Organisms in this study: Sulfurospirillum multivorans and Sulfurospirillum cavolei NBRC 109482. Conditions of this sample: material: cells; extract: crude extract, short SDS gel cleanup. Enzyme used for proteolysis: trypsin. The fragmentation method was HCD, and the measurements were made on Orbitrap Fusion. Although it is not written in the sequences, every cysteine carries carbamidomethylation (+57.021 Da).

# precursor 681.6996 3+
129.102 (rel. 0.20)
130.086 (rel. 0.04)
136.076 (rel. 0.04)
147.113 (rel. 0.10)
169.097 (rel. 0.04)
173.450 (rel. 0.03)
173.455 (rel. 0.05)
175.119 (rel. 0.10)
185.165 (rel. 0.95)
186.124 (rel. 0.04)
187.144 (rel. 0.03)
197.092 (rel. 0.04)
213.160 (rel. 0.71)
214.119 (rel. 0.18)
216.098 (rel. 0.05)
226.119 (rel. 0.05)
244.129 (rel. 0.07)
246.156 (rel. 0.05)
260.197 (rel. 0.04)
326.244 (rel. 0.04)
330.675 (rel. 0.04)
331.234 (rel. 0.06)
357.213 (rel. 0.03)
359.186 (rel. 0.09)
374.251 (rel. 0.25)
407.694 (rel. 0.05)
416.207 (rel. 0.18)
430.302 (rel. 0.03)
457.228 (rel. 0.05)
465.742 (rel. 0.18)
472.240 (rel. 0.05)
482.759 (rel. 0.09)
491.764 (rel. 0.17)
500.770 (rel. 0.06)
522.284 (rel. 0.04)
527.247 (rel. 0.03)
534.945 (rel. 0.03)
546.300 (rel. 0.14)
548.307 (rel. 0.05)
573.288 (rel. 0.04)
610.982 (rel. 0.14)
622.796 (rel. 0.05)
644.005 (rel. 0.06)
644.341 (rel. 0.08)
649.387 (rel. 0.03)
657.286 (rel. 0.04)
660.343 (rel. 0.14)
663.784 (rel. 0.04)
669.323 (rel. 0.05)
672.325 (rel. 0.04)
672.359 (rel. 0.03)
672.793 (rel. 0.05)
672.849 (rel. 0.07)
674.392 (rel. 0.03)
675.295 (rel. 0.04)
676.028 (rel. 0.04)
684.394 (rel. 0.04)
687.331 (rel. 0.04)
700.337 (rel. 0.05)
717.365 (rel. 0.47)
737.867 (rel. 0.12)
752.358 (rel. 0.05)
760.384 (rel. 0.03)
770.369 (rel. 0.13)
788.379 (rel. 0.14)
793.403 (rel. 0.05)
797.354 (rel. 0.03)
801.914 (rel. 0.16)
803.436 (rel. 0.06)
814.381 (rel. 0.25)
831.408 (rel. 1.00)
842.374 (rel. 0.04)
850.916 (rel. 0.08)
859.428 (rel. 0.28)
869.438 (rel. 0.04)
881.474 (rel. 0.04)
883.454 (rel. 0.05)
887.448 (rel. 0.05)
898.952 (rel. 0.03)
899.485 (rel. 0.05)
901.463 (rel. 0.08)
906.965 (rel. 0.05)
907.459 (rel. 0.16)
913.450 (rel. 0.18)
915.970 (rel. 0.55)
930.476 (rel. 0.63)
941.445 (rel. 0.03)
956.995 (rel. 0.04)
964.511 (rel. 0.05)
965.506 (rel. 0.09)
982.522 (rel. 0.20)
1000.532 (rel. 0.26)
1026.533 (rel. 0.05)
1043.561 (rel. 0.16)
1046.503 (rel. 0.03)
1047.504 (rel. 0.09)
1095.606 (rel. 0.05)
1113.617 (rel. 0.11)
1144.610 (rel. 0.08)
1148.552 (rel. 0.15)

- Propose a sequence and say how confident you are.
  {"IVIDKDNTTIVNGNGDKAR": 0.99}

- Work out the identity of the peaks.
  y1	175.119
y2	246.156
y3	374.251
y5	546.300
y6	660.343
y6++	330.675
y7	717.365
y7++	359.186
y8	831.408
y8++	416.207
y9	930.476
y9++	465.742
y10	1043.561
y10++	522.284
y11	1144.610
y14++	737.867
y15++	801.914
y16++	859.428
y16+++	573.288
y17++	915.970
y17+++	610.982
y18++	965.506
y18+++	644.005
b2	213.160
b3	326.244
b6	684.394
b8	899.485
b9	1000.532
b9++	500.770
b10	1113.617
y7-NH3	700.337
y8-NH3	814.381
y8-NH3++	407.694
y9-NH3	913.450
y9-NH3++	457.228
y10-NH3	1026.533
y15-NH3++	793.403
y16-NH3++	850.916
y17-H2O++	906.965
y17-NH3++	907.459
y18-NH3++	956.995
b8-H2O	881.474
b9-H2O	982.522
b9-H2O++	491.764
b10-H2O	1095.606
b10-H2O++	548.307
a2	185.165
p-NH3+++	676.028
internal VN-CO	186.124
internal VN	214.119
internal NT	216.098
internal DK	244.129
internal IDK	357.213
internal IDKD	472.240
y18+++ isotope	644.341